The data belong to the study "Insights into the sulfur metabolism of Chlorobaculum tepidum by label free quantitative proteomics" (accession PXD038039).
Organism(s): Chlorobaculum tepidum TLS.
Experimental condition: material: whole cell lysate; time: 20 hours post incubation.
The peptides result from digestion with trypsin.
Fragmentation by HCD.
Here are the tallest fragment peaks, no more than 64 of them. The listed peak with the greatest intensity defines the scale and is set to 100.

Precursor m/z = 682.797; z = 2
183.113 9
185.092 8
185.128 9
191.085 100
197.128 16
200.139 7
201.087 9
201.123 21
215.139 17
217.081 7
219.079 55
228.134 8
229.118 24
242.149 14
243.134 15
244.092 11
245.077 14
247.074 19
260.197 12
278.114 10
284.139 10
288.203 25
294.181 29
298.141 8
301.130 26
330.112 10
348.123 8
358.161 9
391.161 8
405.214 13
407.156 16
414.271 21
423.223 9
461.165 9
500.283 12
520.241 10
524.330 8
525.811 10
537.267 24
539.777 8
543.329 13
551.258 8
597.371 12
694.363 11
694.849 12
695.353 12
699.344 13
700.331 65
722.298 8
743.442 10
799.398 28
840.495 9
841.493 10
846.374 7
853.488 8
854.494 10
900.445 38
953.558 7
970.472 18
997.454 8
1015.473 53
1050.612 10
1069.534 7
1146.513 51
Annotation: 294.181 -> y2 +FK, 423.223 -> y3 +E, 537.267 -> y4 +N, 700.331 -> y5 +Y, 799.398 -> y6 +V, 900.445 -> y7 +T, 1015.473 -> y8 +D, 1146.513 -> y9 +M, 219.079 -> b2 +SM, 405.214 -> y3-H2O, 520.241 -> y4-NH3, 997.454 -> y8-H2O, 191.085 -> a2, 183.113 -> internal TV-H2O, 201.123 -> internal TV, 217.081 -> internal DT, 244.092 -> internal NE, 247.074 -> internal MD, 278.114 -> internal YN, 330.112 -> internal MDT-H2O, 348.123 -> internal MDT, 391.161 -> internal NEF, 407.156 -> internal YNE
Assignment: SMMDTVYNEFK, probability 99%
Molecular formula: C59H89N13O20S2
Calculated mass: 1363.5788 Da
Bonds covered: 8 of 10
Neutral mass: 1363.579 Da
Residues whose order the peaks leave open: S1-M2, F10-K11
Probable co-eluting peptide: YHIEGVMGPDEFHEELPGSGKPGLK (4+, m/z 681.58): 260.197 -> y2, 301.130 -> b2, 414.271 -> y4, 699.344 -> b6, 743.442 -> y8, 840.495 -> y9